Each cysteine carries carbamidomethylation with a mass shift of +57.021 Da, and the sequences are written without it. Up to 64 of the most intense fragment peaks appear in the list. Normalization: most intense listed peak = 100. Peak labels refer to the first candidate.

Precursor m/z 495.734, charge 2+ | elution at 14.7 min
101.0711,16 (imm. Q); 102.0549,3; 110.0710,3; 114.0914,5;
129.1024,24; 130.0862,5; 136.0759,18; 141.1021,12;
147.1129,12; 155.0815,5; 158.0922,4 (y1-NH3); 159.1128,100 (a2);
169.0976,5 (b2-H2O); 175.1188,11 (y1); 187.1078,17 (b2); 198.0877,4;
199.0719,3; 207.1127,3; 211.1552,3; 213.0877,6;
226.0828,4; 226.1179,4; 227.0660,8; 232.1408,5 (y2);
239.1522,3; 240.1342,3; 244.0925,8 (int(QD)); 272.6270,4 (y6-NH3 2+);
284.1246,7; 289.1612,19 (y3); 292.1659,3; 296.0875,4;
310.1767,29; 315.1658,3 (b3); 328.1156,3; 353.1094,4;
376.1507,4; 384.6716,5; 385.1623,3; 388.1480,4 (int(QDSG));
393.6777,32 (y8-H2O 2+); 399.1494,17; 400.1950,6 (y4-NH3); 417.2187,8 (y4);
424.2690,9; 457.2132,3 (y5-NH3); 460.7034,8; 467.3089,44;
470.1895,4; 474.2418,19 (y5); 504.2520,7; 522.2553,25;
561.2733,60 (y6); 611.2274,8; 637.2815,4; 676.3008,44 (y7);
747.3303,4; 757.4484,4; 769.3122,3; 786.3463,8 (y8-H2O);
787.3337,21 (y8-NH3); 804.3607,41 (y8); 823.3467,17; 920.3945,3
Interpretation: SVQDSGQGGR
Confidence: 99%
Mods: none
Formula: C37H63N15O17
Precursor neutral mass: 989.453 Da

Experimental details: Conditions of this sample: run type: standard. How were the ions fragmented? By HCD. Source: synthetic peptides.